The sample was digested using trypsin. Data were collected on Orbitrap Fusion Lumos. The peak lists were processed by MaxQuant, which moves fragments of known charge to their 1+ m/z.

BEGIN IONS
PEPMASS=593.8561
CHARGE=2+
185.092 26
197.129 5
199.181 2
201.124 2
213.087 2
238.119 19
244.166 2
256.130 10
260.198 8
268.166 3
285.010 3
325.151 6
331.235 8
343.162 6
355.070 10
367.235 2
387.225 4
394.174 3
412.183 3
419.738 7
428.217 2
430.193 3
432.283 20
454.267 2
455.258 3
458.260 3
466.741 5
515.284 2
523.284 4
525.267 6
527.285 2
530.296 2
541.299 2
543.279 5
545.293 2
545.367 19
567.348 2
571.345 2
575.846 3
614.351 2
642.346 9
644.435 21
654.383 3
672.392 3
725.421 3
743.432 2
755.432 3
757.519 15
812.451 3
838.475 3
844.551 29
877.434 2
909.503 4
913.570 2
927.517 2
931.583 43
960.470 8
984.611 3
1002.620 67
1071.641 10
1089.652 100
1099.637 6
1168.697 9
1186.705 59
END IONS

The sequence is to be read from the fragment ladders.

Charge 2+ and m/z 593.8561 put the neutral mass of the precursor at 1185.698 Da.

Stepping through the y ions from the C-terminus, beginning from water plus a proton (19.018):
y2 260.198: +241.180 = a gap that fits K + L/I (order open)
y3 331.235: +71.037 = A
y4 432.283: +101.048 = T
y5 545.367: +113.084 = L/I
y6 644.435: +99.068 = V
y7 757.519: +113.084 = L/I
y8 844.551: +87.032 = S
y9 931.583: +87.032 = S
y10 1002.620: +71.037 = A
y11 1089.652: +87.032 = S
MH+ minus the last y ion: 97.05 = P

b series | from N-terminus | start H+ (1.007):
b2 185.092: +184.085 = a gap that fits P + S (order open)
b3 256.130: +71.038 = A
b4 343.162: +87.032 = S
b5 430.193: +87.031 = S
b6 543.279: +113.086 = L/I
b7 642.346: +99.067 = V
b8 755.432: +113.086 = L/I
b10 927.517: +172.085 = a gap that fits A + T (order open)
MH+ less water exceeds the last b ion by 241.18, corresponding to a gap that fits K + L/I (order open)

Reading, N- to C-terminus: PSASSLVLTA{241.180} (unresolved stretches are given as masses). Each L may be isoleucine.

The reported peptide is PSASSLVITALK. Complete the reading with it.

Gap 241.180 -> LK (241.179)
The peptide's calculated mass is 1185.697 Da.

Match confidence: firm
Peaks accounted for:
- 185.092: b2
- 201.124: internal SL
- 238.119: b3-H2O
- 256.130: b3
- 260.198: y2
- 325.151: b4-H2O
- 331.235: y3
- 343.162: b4
- 387.225: internal SSLV
- 412.183: b5-H2O
- 430.193: b5
- 432.283: y4
- 515.284: a6
- 525.267: b6-H2O
- 543.279: b6
- 545.367: y5
- 614.351: a7
- 642.346: b7
- 644.435: y6
- 755.432: b8
- 757.519: y7
- 838.475: b9-H2O
- 844.551: y8
- 909.503: b10-H2O
- 913.570: y9-H2O
- 927.517: b10
- 931.583: y9
- 984.611: y10-H2O
- 1002.620: y10
- 1071.641: y11-H2O
- 1089.652: y11
- 1186.705: parent